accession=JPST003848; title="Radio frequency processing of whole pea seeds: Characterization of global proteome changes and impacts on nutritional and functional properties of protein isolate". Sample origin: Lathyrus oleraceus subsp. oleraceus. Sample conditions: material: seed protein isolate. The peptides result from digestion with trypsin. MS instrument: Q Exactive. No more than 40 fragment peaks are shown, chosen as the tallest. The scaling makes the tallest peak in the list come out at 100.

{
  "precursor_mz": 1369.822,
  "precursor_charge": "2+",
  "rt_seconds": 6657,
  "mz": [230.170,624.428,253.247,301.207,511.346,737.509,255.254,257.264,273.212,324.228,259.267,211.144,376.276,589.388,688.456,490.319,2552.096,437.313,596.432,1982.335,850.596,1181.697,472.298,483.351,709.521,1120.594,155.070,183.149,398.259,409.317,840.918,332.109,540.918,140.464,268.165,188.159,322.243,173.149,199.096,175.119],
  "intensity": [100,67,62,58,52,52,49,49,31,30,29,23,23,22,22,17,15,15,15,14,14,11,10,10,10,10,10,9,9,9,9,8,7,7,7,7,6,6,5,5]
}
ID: [TMT6plex]-APLLIISEDITGEALATLVVNK[TMT6plex]
Match confidence: 0.99
Modified residues: a TMT 6/10/11-plex tag on the N-terminus and a TMT 6/10/11-plex tag on K22
Molecular formula: C119[13C]8H218N26[15N]2O37
Bonds covered: 11 of 21
Observed mass: 2737.629 Da
Residues the ladder does not order: S7-D9, I10-L18
Matched peaks:
y1 376.276
y2 490.319
y3 589.388
y4 688.456
b1 301.207
b2 398.259
b3 511.346
b4 624.428
b5 737.509
b6 850.596
b9 1181.697
a1 273.212
a3 483.351
a4 596.432
a5 709.521
PL-28 internal 183.149
PL internal 211.144
PLL internal 324.228
SED internal 332.109
PLLI internal 437.313
cleaved tag 230.170